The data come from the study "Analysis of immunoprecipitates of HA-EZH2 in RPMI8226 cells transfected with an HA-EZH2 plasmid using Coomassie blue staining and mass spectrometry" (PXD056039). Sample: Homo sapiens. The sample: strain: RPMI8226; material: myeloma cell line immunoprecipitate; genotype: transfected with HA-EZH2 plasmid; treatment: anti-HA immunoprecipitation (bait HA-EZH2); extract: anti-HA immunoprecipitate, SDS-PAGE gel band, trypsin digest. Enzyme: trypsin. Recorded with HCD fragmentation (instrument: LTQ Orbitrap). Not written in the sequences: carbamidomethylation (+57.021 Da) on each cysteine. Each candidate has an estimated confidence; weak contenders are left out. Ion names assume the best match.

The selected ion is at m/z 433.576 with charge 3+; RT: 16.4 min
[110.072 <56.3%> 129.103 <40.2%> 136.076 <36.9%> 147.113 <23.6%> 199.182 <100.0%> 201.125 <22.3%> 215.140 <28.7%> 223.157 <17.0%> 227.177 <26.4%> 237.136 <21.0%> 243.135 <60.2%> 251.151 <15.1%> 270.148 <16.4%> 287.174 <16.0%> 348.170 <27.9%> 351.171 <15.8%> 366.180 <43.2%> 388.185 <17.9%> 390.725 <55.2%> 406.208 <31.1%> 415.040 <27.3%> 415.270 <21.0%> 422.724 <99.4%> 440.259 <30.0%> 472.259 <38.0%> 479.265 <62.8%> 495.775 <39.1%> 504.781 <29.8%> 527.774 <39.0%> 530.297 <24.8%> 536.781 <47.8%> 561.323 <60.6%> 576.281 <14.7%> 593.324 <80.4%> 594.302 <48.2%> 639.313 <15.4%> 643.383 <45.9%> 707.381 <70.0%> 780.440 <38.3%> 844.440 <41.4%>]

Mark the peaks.
* 147.113 = y(1)
* 351.171 = y(3)
* 479.265 = y(4)
* 594.302 = y(5)
* 707.381 = y(6)
* 844.440 = y(7)
* 422.724 = y(7)^2
* 472.259 = y(8)^2
* 536.781 = y(9)^2
* 593.324 = y(10)^2
* 227.177 = b(2)
* 129.103 = y(1)-H2O
* 287.174 = y(3)-CH4SO
* 415.270 = y(4)-CH4SO
* 530.297 = y(5)-CH4SO
* 576.281 = y(5)-H2O
* 643.383 = y(6)-CH4SO
* 780.440 = y(7)-CH4SO
* 390.725 = y(7)-CH4SO^2
* 440.259 = y(8)-CH4SO^2
* 504.781 = y(9)-CH4SO^2
* 527.774 = y(9)-H2O^2
* 561.323 = y(10)-CH4SO^2
* 199.182 = a(2)
* 215.140 = int. LE-CO
* 223.157 = int. HI-CO
* 237.136 = int. VH
* 243.135 = int. LE
* 251.151 = int. HI
* 348.170 = int. EVH-H2O
* 366.180 = int. EVH
* 110.072 = imm H

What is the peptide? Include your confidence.
ILEVHIDKGM[Oxidation]K (prob. 0.99)

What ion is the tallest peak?
m/z 199.182 is identified as a(2), representing the first 2 residues (IL), charge 1+, minus CO.

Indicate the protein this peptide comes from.
DnaJ homolog subfamily A member 1 (DNAJA1, P31689), residues 207 to 217.

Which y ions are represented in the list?
y1, y3, y4, y5, y6, y7, y8, y9 and y10.

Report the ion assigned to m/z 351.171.
Ion y(3) is the peak at m/z 351.171: the last 3 residues (GMK), charge 1+.